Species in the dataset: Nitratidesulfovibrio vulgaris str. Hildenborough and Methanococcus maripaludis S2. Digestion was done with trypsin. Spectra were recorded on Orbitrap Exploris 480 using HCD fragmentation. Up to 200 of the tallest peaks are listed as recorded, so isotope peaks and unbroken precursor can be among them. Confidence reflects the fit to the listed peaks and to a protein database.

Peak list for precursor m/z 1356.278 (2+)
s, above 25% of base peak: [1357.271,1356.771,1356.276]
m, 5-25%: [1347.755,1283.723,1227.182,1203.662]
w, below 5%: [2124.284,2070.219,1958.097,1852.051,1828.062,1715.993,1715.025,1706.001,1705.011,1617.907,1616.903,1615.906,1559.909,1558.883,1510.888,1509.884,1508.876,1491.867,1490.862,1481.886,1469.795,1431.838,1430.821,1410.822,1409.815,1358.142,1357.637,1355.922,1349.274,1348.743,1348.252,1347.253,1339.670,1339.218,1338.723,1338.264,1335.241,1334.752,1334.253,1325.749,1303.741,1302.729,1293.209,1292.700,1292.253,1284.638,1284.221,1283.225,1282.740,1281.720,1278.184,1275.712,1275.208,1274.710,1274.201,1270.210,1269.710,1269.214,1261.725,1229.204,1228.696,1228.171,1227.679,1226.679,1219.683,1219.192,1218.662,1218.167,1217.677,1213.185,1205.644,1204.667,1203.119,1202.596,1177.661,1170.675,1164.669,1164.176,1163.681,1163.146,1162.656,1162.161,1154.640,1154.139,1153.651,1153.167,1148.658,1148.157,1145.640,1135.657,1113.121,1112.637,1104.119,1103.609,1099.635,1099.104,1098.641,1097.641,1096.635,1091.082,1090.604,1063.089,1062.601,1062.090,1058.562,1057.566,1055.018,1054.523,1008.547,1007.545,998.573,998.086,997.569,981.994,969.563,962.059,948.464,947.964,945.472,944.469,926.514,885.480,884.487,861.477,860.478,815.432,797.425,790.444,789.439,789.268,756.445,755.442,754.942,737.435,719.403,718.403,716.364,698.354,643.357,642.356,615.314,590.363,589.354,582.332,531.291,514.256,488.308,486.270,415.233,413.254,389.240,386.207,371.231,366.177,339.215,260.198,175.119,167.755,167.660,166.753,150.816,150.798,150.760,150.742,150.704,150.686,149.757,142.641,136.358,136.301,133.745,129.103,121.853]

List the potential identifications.
KQEGAKLEIVGQKVPVFAAETVEIK - 0.99

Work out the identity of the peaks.
ion	m/z
y1-18	129.103
y2	260.198
y3-18	371.231
b3	386.207
y3	389.240
int VGQK	413.254
int PVFA	415.233
a5	486.270
y4	488.308
b5	514.256
y5	589.354
y5+i	590.363
int PVFAAE	615.314
b6	642.356
b6+i	643.357
y6	718.403
y6+i	719.403
b7-18	737.435
b14^2	754.942
b7	755.442
b7+i	756.445
y7	789.439
y7+i	790.444
y8	860.478
y8+i	861.477
b8	884.487
b18^2	962.059
b9	997.569
b9+i	998.573
y9	1007.545
y9+i	1008.547
b20^2	1062.090
b20^2+i	1062.601
b10	1096.635
b10+i	1097.641
b10+2i	1098.641
y20^2	1099.635
b21-18^2	1103.609
b21-18^2+i	1104.119
b21^2	1112.637
b11-18	1135.657
b22-18^2	1153.167
b11	1153.651
b22^2	1162.161
b22^2+i	1162.656
y22^2	1163.681
y22^2+i	1164.176
y22^2+2i	1164.669
y11	1203.662
y11+i	1204.667
b23-18^2	1217.677
b23-17^2	1218.167
b23-17^2+i	1218.662
y23-18^2	1219.192
b23^2	1226.679
b23^2+i	1227.182
b23^2+2i	1227.679
b23^2+3i	1228.171
b24-18^2	1274.201
b24-17^2	1274.710
b24-17^2+i	1275.208
b24-17^2+2i	1275.712
b12	1281.720
b24^2	1283.225
y24-17^2	1283.723
y24-17^2+i	1284.221
y12	1302.729
y12+i	1303.741
parent-18^2	1347.253
parent-17^2	1347.755
parent-17^2+i	1348.252
parent-17^2+2i	1348.743
parent^2	1356.276
parent^2+i	1356.771
parent^2+2i	1357.271
b13	1409.815
b13+i	1410.822
y13	1430.821
b14-18	1490.862
b14-18+i	1491.867
b14	1508.876
b14+i	1509.884
b14+2i	1510.888
y14	1558.883
y15	1615.906
y15+i	1616.903
y15+2i	1617.907
b16	1705.011
b16+i	1706.001
y17	1828.062
b17	1852.051
y19	2070.219

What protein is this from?
DUF22 domain-containing protein (MMP1047, Q6LYE4, Methanococcus maripaludis), residues 19 to 43.